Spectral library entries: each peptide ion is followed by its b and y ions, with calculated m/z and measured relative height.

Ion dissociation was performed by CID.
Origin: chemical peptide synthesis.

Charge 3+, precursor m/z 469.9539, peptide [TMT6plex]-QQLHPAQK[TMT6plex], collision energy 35
-----
252.671 ... 3.0 y2^2+
288.189 ... 3.0 y3^2+
336.716 ... 100.0 y4^2+
358.229 ... 2.0 b1
368.719 ... 37.0 b4^2+
376.276 ... 24.0 y1
405.245 ... 6.0 y5^2+
417.245 ... 9.0 b5^2+
452.764 ... 28.0 b6^2+
461.787 ... 8.0 y6^2+
486.287 ... 16.0 b2
504.334 ... 56.0 y2
516.793 ... 6.0 b7^2+
525.817 ... 3.0 y7^2+
575.371 ... 30.0 y3
599.371 ... 54.0 b3
672.424 ... 68.0 y4
736.430 ... 79.0 b4
-----

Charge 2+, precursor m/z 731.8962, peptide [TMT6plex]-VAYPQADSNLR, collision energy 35
-----
288.203 ... 2.0 y2
302.656 ... 2.0 y5^2+
329.239 ... 29.0 b1
400.276 ... 44.0 b2
402.246 ... 3.0 y3
489.278 ... 100.0 y4
563.339 ... 76.0 b3
604.305 ... 5.0 y5
660.392 ... 3.0 b4
675.342 ... 6.0 y6
788.450 ... 11.0 b5
803.401 ... 2.0 y7
859.488 ... 7.0 b6
900.453 ... 94.0 y8
974.514 ... 87.0 b7
1061.547 ... 3.0 b8
1063.517 ... 35.0 y9
1134.554 ... 56.0 y10
1175.589 ... 6.0 b9
1288.673 ... 10.0 b10
-----

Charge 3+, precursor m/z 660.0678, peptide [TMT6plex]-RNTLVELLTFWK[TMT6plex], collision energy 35
-----
301.185 ... 1.0 b3^2+
355.215 ... 2.0 y3^2+
357.727 ... 2.0 b4^2+
376.276 ... 42.0 y1
386.271 ... 1.0 b1
405.739 ... 1.0 y4^2+
407.261 ... 6.0 b5^2+
462.281 ... 2.0 y5^2+
471.782 ... 58.0 b6^2+
528.324 ... 45.0 b7^2+
562.355 ... 95.0 y2
584.866 ... 100.0 b8^2+
601.362 ... 2.0 b3
632.879 ... 2.0 y8^2+
635.390 ... 80.0 b9^2+
708.924 ... 19.0 b10^2+
709.423 ... 87.0 y3
714.446 ... 2.0 b4
739.945 ... 2.0 y10^2+
796.966 ... 1.0 y11^2+
801.964 ... 24.0 b11^2+
810.471 ... 55.0 y4
813.514 ... 6.0 b5
923.555 ... 11.0 y5
942.557 ... 9.0 b6
1036.639 ... 4.0 y6
1055.641 ... 10.0 b7
1165.682 ... 1.0 y7
1168.725 ... 6.0 b8
1269.773 ... 3.0 b9
1416.841 ... 1.0 b10
-----

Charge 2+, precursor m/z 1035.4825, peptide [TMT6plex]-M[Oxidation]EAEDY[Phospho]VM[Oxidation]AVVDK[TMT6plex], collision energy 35
-----
376.276 ... 100.0 y1
377.206 ... 17.0 b1
491.303 ... 35.0 y2
506.248 ... 18.0 b2
577.285 ... 12.0 b3
590.371 ... 49.0 y3
689.440 ... 26.0 y4
706.328 ... 16.0 b4
760.477 ... 17.0 y5
821.355 ... 57.0 b5
907.512 ... 14.0 y6
1006.580 ... 20.0 y7
1064.385 ... 8.0 b6
1163.453 ... 15.0 b7
1249.610 ... 53.0 y8
1310.488 ... 11.0 b8
1364.637 ... 22.0 y9
1381.525 ... 12.0 b9
1480.594 ... 25.0 b10
1493.680 ... 1.0 y10
1564.717 ... 21.0 y11
1579.662 ... 19.0 b11
1693.759 ... 3.0 y12
1694.689 ... 56.0 b12
-----

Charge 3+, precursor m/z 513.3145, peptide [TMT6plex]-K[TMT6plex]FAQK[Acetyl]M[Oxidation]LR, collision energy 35
-----
175.119 ... 23.0 y1
288.203 ... 11.0 y2
294.218 ... 49.0 b1^2+
367.752 ... 55.0 b2^2+
402.723 ... 5.0 y6^2+
403.270 ... 54.0 b3^2+
435.238 ... 8.0 y3
467.300 ... 48.0 b4^2+
476.258 ... 43.0 y7^2+
552.352 ... 87.0 b5^2+
587.428 ... 7.0 b1
605.344 ... 12.0 y4
625.870 ... 100.0 b6^2+
682.412 ... 47.0 b7^2+
733.403 ... 20.0 y5
734.497 ... 5.0 b2
804.440 ... 12.0 y6
805.534 ... 7.0 b3
933.592 ... 2.0 b4
951.508 ... 17.0 y7
-----